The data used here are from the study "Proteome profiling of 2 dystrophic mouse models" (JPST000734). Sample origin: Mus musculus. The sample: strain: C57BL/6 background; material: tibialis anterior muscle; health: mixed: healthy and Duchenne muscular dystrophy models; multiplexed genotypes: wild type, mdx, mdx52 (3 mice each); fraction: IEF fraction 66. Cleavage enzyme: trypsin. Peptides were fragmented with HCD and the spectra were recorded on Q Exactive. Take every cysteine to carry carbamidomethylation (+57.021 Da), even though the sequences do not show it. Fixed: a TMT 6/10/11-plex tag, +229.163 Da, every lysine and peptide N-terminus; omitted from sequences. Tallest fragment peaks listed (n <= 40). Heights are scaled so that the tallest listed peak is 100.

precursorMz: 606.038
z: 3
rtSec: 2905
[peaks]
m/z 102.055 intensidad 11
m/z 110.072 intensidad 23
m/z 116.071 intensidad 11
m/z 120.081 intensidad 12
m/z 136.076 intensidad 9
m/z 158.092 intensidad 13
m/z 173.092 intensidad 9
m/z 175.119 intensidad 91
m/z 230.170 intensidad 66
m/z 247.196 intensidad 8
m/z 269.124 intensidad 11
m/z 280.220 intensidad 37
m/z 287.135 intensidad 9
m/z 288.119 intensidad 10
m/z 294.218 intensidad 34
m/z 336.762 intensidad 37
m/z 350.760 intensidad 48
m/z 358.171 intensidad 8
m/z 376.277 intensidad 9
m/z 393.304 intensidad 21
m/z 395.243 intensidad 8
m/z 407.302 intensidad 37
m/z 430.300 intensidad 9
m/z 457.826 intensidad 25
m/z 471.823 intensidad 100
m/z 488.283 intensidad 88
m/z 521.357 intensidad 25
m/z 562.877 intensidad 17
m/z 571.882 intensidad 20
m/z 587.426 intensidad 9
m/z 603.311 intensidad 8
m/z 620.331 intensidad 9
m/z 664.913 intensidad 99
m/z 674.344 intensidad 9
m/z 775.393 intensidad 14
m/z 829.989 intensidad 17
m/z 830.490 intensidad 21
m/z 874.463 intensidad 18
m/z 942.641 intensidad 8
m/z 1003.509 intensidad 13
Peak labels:
- 175.119: y1
- 488.283: y4
- 603.311: y5
- 674.344: y6
- 775.393: y7
- 874.463: y8
- 1003.509: y9
- 587.426: b1
- 294.218: b1(2+)
- 350.760: b2(2+)
- 407.302: b3(2+)
- 942.641: b4
- 471.823: b4(2+)
- 521.357: b5(2+)
- 571.882: b6(2+)
- 664.913: b8(2+)
- 158.092: y1-NH3
- 287.135: y2-NH3
- 358.171: y3-NH3
- 562.877: b6-H2O(2+)
- 173.092: internal TA
- 288.119: internal TAD
- 102.055: imm(E)
- 230.170: tag ion
Best match: KLLEVTADLAER [0.99]
Formula: C75[13C]8H144N18[15N]2O24; Calculated mass: 1815.0871 Da; Intensity explained: 74%; Cleavages seen: 9 of 11